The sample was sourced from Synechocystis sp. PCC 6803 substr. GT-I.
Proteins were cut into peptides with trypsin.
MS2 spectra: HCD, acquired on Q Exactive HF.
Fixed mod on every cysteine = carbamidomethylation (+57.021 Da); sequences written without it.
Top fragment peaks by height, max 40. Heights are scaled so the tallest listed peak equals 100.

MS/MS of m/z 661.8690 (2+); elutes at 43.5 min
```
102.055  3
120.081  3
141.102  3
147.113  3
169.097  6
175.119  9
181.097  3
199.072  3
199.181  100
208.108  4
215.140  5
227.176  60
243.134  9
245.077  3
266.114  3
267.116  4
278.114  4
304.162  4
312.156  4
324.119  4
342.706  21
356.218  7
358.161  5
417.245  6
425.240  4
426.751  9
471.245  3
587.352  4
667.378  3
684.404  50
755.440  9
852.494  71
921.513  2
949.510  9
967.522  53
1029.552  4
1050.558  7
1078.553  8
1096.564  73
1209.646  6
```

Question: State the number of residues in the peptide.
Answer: It contains 12 residues.

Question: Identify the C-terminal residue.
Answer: R, arginine.

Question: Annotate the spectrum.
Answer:
- y1 +R, 175.119
- y2 +E, 304.162
- y3 +I, 417.245
- y5 +GI, 587.352
- y6 +P, 684.404
- y6(2+), 342.706
- y7 +A, 755.440
- y8 +P, 852.494
- y8(2+), 426.751
- y9 +S(+27.99), 967.522
- y10 +E, 1096.564
- y11 +L, 1209.646
- b2 +LL, 227.176
- b3 +E, 356.218
- b4 +S(+27.99), 471.245
- y6-NH3, 667.378
- y9-H2O, 949.510
- y10-H2O, 1078.553
- a2, 199.181
- internal PA-CO, 141.102
- internal PA, 169.097
- internal LE-CO, 215.140
- internal LE, 243.134
- internal ES(+27.99), 245.077
- internal LES(+27.99), 358.161
- immonium E, 102.055

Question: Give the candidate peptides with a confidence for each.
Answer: LLES(+27.99)PAPGIIER (90%)

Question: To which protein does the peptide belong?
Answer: ATP synthase subunit alpha (atpA, P27179), residues 129 to 140.